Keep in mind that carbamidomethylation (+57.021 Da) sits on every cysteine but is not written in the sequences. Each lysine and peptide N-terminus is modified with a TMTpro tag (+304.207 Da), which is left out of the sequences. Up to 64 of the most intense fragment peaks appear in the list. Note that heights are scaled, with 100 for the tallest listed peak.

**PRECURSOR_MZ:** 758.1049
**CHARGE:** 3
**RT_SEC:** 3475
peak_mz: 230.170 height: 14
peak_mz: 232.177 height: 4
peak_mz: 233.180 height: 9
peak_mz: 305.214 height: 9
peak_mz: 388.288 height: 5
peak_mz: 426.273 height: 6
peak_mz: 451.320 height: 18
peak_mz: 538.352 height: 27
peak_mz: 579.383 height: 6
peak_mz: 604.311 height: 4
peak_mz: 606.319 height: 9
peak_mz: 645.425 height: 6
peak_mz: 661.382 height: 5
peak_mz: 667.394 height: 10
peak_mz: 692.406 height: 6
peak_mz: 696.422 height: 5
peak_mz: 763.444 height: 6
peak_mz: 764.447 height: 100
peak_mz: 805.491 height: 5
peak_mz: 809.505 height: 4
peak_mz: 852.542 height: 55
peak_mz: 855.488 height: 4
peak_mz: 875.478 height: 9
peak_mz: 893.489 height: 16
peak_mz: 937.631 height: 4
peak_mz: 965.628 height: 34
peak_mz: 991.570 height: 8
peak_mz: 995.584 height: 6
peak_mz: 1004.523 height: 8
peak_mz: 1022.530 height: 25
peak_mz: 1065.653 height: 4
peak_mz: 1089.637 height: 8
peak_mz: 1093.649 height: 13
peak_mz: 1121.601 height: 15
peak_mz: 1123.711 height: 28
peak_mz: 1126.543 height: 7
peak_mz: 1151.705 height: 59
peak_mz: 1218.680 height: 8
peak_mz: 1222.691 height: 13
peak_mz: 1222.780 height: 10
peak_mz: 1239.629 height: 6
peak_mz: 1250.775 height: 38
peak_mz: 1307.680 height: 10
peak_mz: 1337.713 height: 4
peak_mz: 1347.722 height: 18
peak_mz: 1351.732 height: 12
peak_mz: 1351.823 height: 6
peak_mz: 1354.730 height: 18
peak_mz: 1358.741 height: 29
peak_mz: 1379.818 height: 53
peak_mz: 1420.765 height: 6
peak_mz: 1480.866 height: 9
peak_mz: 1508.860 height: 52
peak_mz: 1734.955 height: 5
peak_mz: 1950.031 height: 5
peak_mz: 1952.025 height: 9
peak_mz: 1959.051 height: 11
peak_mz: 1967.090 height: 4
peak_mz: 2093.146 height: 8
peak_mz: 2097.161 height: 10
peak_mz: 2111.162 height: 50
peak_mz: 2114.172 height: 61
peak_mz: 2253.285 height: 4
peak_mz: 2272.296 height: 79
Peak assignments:
451.320: y1
538.352: y2
667.394: y3
764.447: y4
893.489: y5
1022.530: y6
1121.601: y7
1307.680: y8
1420.765: y9
852.542: b2
965.628: b3
1151.705: b4
1250.775: b5
1379.818: b6
1508.860: b7
1734.955: b9
875.478: y5-H2O
1004.523: y6-H2O
937.631: a3
1123.711: a4
1222.780: a5
1351.823: a6
1480.866: a7
2272.296: precursor
305.214: tag ion
Match: KDIWVEEPESK [near certain, 99%]
Mods: only the fixed ones | Elemental formula: C85[13C]21H169N17[15N]6O30 | Monoisotopic mass: 2271.2932 Da | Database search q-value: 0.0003 | From protein: Amine oxidase [flavin-containing] A (Maoa, P21396) | Residues: 469-479 | Protein's organism: Rattus norvegicus | Residues whose order the peaks leave open: K1-D2

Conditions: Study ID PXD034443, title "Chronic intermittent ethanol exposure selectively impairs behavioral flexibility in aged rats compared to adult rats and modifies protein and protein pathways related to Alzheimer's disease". Source organism: Rattus norvegicus. Experimental condition: material: hippocampus; time: aged (70 weeks old at start); tmt mix: ethanol gavage and water gavage rats; fraction: 2. Peptides were produced with trypsin as the protease. Mass spectrometer: Q Exactive HF.